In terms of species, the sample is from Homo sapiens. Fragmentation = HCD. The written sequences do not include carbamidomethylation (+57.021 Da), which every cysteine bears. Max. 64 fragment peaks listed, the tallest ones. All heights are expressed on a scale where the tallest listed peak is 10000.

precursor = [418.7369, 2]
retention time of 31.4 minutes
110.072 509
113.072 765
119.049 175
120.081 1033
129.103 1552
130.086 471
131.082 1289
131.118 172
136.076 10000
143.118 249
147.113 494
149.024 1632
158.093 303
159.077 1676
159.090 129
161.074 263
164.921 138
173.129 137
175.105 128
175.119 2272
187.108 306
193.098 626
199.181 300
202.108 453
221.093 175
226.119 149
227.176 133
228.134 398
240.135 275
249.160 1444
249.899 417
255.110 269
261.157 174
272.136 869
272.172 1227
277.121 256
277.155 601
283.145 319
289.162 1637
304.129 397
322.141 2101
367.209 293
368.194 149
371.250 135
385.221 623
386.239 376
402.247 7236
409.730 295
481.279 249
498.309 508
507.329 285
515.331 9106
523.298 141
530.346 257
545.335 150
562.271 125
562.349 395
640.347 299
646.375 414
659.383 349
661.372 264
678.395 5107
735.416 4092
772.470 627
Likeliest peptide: TGYLLNR (confident, 99%)
Mods: none
Molecular formula: C37H61N11O11
Mass error: +4.8 ppm
Intensity explained: 76%
Cleavages seen: 6 of 6
Taxon: Homo sapiens
Neutral mass: 835.459 Da
Residues the ladder does not order: none
Peaks accounted for: 175.119 -> y1, 289.162 -> y2, 402.247 -> y3, 515.331 -> y4, 678.395 -> y5, 735.416 -> y6, 159.077 -> b2, 322.141 -> b3, 158.093 -> y1-NH3, 272.136 -> y2-NH3, 385.221 -> y3-NH3, 498.309 -> y4-NH3, 661.372 -> y5-NH3, 304.129 -> b3-H2O, 131.082 -> a2, 409.730 -> precursor-H2O++, 193.098 -> GY-CO internal, 199.181 -> LL-CO internal, 221.093 -> GY internal, 227.176 -> LL internal, 228.134 -> LN internal, 249.160 -> YL-CO internal, 277.155 -> YL internal, 136.076 -> imm Y